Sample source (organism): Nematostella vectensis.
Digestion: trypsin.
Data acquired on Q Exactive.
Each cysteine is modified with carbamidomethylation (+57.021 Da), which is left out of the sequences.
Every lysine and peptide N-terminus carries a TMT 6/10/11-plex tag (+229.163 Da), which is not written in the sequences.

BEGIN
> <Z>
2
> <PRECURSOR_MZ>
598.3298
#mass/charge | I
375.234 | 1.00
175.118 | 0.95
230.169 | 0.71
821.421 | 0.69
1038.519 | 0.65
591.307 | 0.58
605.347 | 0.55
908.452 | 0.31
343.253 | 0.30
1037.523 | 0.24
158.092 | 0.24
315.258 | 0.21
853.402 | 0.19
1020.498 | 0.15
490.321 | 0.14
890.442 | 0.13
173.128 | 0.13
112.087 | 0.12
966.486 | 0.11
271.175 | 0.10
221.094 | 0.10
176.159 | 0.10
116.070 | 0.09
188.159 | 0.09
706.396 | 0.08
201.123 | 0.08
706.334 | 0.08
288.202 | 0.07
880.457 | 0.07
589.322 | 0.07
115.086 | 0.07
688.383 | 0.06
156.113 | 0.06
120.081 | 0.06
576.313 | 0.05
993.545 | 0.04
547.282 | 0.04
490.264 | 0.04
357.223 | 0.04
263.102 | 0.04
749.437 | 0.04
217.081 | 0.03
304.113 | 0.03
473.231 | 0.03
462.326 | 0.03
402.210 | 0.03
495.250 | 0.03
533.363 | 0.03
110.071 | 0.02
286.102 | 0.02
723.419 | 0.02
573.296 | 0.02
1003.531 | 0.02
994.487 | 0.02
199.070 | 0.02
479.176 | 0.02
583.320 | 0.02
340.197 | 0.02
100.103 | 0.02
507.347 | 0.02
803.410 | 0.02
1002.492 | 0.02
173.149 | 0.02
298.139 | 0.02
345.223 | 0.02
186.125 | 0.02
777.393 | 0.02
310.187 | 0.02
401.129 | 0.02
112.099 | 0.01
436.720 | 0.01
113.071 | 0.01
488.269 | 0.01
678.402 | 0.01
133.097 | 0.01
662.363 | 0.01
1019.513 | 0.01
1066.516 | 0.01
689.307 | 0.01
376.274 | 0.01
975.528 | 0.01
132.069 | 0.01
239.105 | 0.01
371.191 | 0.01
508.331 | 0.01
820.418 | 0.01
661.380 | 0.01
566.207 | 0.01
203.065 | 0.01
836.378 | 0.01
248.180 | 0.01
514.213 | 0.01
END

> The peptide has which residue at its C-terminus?
The residue is arginine (R).

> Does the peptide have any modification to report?
The answer is no.

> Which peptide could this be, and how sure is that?
* LFDTDSLR (99%)

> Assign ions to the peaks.
112.087 Imm-R-NH3, 120.081 Imm-F, 158.092 y1-NH3, 173.128 internal-SL-CO, 175.118 y1, 199.070 internal-DT-H2O, 201.123 internal-SL, 203.065 internal-DS, 217.081 internal-DT, 230.169 intact tag, 263.102 internal-FD, 271.175 y2-NH3, 286.102 internal-TDS-H2O, 288.202 y2, 304.113 internal-TDS, 315.258 a1, 343.253 b1, 357.223 y3-H2O, 375.234 y3, 462.326 a2, 473.231 y4-NH3, 479.176 internal-FDTD, 490.264 y4, 490.321 b2, 573.296 y5-H2O, 589.322 parent-H2O++, 591.307 y5, 605.347 b3, 678.402 a4, 688.383 b4-H2O, 689.307 y6-NH3, 706.334 y6, 706.396 b4, 803.410 b5-H2O, 821.421 b5, 836.378 y7-NH3, 853.402 y7, 880.457 a6, 890.442 b6-H2O, 908.452 b6, 1003.531 b7-H2O